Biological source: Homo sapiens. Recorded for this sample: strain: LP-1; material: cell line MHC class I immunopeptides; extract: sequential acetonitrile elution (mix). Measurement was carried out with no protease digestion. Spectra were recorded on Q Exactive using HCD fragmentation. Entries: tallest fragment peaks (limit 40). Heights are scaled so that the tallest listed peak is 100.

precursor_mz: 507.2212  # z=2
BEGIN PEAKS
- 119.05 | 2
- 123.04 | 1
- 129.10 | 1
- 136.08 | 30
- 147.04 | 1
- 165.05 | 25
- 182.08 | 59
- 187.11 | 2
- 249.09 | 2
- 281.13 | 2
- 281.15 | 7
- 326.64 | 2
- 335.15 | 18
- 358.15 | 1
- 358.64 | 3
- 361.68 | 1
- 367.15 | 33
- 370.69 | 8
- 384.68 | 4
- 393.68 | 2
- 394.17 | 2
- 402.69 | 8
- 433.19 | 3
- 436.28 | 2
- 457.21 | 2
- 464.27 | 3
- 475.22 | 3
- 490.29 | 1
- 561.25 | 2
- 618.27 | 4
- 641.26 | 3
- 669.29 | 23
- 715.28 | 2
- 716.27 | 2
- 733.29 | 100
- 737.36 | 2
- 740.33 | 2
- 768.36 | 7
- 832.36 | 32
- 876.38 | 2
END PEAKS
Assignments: 733.29 (b6); 182.08 (y1); 367.15 (b6 2+); 832.36 (b7); 136.08 (immonium Y); 669.29 (b6-CH4SO); 768.36 (b7-CH4SO); 281.15 (y2); 618.27 (b5); 358.64 (b6-NH3 2+); 475.22 (prec-CH4SO 2+); 433.19 (b3); 716.27 (b6-NH3); 737.36 (y6); 249.09 (a2); 715.28 (b6-H2O); 281.13 (b4 2+); 561.25 (b4); 457.21 (int RQGD); 358.15 (b6-H2O 2+)
Assignment: M[+15.9949]ERQGDVY - secure, 99%
Protein match: Double-stranded RNA-specific adenosine deaminase (ADAR, P55265)
Neutral mass: 1012.428 Da
Stretches of unproven order: M1-E2